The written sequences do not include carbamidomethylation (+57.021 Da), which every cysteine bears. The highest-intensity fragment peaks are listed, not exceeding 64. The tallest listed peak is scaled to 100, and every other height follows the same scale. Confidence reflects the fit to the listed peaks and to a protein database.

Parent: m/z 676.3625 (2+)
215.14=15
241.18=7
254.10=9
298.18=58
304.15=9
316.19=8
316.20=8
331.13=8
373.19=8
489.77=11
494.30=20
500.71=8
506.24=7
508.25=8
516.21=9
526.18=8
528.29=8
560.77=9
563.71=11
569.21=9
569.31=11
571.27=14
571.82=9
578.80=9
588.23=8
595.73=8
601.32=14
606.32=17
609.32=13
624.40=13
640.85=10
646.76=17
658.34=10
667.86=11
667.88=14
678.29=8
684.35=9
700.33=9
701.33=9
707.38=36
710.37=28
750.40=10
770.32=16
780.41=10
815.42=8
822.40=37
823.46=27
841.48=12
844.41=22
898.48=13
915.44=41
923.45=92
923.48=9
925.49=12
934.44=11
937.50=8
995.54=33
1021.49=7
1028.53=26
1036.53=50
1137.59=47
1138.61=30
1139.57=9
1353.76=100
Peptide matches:
1) TLTITDTGIGMTK (prob. 0.80)
2) TLTLTDTGIGMTK (prob. 0.20)
Precursor neutral mass: 1350.710 Da
Peak assignments for the first candidate: 215.14 [b2]; 298.18 [b3-18]; 316.19 [b3]; 606.32 [y6]; 667.86 [parent-17^2]; 707.38 [y7]; 822.40 [y8]; 898.48 [b9-18]; 923.45 [y9]; 1036.53 [y10]; 1137.59 [y11]

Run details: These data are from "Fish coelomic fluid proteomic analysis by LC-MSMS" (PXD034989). The protease here was trypsin. Data were collected on timsTOF Pro.